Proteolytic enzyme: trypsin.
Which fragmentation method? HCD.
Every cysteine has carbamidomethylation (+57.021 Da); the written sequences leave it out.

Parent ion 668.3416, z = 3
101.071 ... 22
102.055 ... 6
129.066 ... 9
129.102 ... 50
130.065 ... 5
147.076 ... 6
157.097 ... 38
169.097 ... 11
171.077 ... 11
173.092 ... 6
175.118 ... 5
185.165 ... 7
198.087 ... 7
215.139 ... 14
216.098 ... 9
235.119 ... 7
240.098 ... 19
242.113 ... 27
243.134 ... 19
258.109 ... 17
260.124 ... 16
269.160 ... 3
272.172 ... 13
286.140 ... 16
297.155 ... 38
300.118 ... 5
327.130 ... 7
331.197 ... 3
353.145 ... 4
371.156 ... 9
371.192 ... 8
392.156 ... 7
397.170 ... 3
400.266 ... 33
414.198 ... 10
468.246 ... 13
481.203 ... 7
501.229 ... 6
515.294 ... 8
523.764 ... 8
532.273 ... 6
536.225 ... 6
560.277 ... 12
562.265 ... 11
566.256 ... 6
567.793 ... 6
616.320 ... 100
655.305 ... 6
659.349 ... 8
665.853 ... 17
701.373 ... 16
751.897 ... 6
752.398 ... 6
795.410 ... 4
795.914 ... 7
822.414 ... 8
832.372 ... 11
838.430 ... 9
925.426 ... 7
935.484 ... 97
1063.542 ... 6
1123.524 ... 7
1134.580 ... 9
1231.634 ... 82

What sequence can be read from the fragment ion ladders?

Since the precursor at m/z 668.3416 has charge 3+, its neutral mass is 2002.003 Da.

y series, C-terminal residue first, counted from water plus a proton (19.018):
y1 175.118: +156.100 = R
y2 272.172: +97.054 = P
y3 400.266: +128.094 = K
y4 515.294: +115.028 = D
y5 701.373: +186.079 = W
y6 838.430: +137.057 = H
y7 935.484: +97.054 = P
y8 1063.542: +128.058 = Q
y9 1134.580: +71.038 = A
y10 1231.634: +97.054 = P
Interval from the last y ion to the full peptide (MH+): 771.38 = a gap, not read here

Start at 1.007 (a proton) and follow the b series from the N-terminus:
b? 157.097: +156.090 = possibly R, or G + V (order not shown)
b? 286.140: +129.043 = E
b? 414.198: +128.058 = Q
b? 501.229: +87.031 = S

b 501.229 plus y 1231.634 differs from the neutral mass plus two protons by 271.15 = a gap, not read here

Putting the steps together: {156.090}EQS{271.15}PAQPHWDKPR. This is not a full sequence.

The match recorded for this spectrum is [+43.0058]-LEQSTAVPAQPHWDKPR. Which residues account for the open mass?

[+43.0058]-L accounts for the 156.090 gap (calc. 156.090).
TAV accounts for the 271.15 gap (calc. 271.153).
Whole peptide: calculated 2002.002 Da, measured 2002.003.

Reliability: 90%
Fragment matches: 616.320 is y10^2; 935.484 is y7; 1231.634 is y10; 129.102 is a1; 297.155 is int PAQ; 157.097 is b1; 400.266 is y3; 242.113 is int STA-18; 101.071 is imm. Q; 240.098 is int EQ-18; 665.853 is y11^2; 258.109 is int EQ; 260.124 is int STA; 286.140 is b2; 701.373 is y5; 468.246 is y7^2; 272.172 is y2; 169.097 is int PA; 414.198 is b3; 216.098 is int QS; 838.430 is y6; 1134.580 is y9; 523.764 is y8-17^2; 515.294 is y4; 235.119 is int PH; 198.087 is int QS-18; 102.055 is imm. E; 567.793 is y9^2; 655.305 is b6-18; 1063.542 is y8; 752.398 is y13^2 isotope; 173.092 is int TA; 536.225 is int PHWD; 501.229 is b4; 751.897 is y13^2; 532.273 is y8^2; 175.118 is y1; 795.410 is y14^2; 397.170 is b3-17